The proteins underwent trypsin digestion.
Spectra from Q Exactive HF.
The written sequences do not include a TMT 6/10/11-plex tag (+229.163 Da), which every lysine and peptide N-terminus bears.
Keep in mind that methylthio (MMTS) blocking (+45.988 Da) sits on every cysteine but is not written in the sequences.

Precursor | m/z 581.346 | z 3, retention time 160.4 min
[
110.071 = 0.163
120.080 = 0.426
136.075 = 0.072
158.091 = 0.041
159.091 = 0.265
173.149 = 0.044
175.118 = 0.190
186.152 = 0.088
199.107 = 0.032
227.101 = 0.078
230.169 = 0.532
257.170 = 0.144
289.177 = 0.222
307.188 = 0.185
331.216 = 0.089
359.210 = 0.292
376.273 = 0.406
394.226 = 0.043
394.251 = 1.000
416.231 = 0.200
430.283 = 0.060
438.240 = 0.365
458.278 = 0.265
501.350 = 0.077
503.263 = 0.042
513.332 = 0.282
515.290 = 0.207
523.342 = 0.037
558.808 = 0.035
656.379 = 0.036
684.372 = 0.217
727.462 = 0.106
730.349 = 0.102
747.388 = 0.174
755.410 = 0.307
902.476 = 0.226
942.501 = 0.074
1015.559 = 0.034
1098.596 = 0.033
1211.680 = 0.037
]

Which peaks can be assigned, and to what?
376.273 -> y1, 513.332 -> y2, 257.170 -> y2++, 727.462 -> y4, 359.210 -> b1, 458.278 -> b2, 684.372 -> b4, 755.410 -> b5, 902.476 -> b6, 1015.559 -> b7, 1098.596 -> b8-H2O, 1211.680 -> b9-H2O, 331.216 -> a1, 430.283 -> a2, 656.379 -> a4, 199.107 -> int PE-CO, 227.101 -> int PE, 110.071 -> imm. H, 120.080 -> imm. F, 230.169 -> whole tag

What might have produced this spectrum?
EVPEAFLTLHK (99%)

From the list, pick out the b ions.
b1, b2, b4, b5, b6 and b7.

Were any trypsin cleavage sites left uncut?
Missed cleavages: none.

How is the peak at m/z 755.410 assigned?
That's b5 at m/z 755.410, in other words the first 5 residues (EVPEA), charge 1+.

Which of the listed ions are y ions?
y1, y2 and y4.